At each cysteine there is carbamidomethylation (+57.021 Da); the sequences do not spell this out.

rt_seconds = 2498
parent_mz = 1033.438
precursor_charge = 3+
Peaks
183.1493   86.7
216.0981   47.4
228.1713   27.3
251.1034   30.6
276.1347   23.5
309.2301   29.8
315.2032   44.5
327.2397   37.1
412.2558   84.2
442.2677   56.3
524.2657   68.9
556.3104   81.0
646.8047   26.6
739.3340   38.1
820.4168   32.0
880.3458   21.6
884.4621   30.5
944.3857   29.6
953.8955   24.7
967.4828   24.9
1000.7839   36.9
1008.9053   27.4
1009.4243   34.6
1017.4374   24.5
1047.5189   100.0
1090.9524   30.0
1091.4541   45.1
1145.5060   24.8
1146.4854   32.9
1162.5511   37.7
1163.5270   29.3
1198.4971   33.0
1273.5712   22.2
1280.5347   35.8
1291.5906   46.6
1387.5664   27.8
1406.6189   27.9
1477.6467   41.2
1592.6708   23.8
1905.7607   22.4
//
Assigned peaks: 315.20 -> y3, 412.26 -> y4, 556.31 -> y6, 884.46 -> y9, 1047.52 -> y10, 524.27 -> y10^2, 1162.55 -> y11, 1291.59 -> y12, 1406.62 -> y13, 1477.65 -> y14, 739.33 -> y14^2, 1592.67 -> y15, 228.17 -> b2, 327.24 -> b3, 442.27 -> b4, 820.42 -> b7, 967.48 -> b8, 1273.57 -> y12-H2O, 1905.76 -> y18-H3PO4, 1090.95 -> y20-H3PO4^2, 1198.50 -> y22-H3PO4^2, 309.23 -> b3-H2O, 1000.78 -> precursor-H3PO4^3, 216.10 -> int. SQ, 251.10 -> int. YS, 276.13 -> int. QF, 1091.45 -> y20-H3PO4^2 isotope
Candidates:
- KVVDYSQFQES[Phospho]DDADEDYGRDSGPPAK	99%
Modified residues: phosphorylation on S11
Calculated mass: 3097.2826 Da
Share of listed intensity explained: 72%
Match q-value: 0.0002
Neutral mass: 3097.292 Da
Order taken from the database: K1-V2, Y5-Q7, Q9-D12, G19-D21, S22-G23, P25-K27

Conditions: In terms of species, the sample is from Mus musculus. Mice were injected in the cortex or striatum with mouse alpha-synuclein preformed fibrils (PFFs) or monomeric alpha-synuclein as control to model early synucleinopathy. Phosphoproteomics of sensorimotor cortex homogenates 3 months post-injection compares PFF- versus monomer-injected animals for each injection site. The peptides come from proteins digested with trypsin. Acquisition: HCD on Orbitrap Fusion Lumos.